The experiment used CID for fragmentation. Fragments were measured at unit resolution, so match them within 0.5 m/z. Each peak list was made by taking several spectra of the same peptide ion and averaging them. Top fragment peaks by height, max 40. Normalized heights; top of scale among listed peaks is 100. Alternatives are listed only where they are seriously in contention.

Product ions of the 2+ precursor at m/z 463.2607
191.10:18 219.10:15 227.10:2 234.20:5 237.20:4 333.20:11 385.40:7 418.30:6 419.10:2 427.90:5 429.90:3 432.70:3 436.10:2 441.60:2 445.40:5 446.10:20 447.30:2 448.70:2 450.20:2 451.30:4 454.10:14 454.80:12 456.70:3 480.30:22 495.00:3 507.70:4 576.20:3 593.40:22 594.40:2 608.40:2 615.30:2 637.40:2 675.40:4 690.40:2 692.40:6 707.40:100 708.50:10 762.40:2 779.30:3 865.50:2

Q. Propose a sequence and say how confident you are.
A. AFNIFVSK
Probability: 99%

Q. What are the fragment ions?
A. y2 (234.20), y4 (480.30), y5 (593.40), y6 (707.40), y7 2+ (427.90), b2 (219.10), b6 (692.40), b7 (779.30), y6-NH3 (690.40), b5-NH3 (576.20), b6-NH3 (675.40), b7-NH3 (762.40), a2 (191.10), a4 (418.30), b3 or y3 (333.20), p-H2O 2+ (454.10), y5 iso1 (594.40), y6 iso1 (708.50)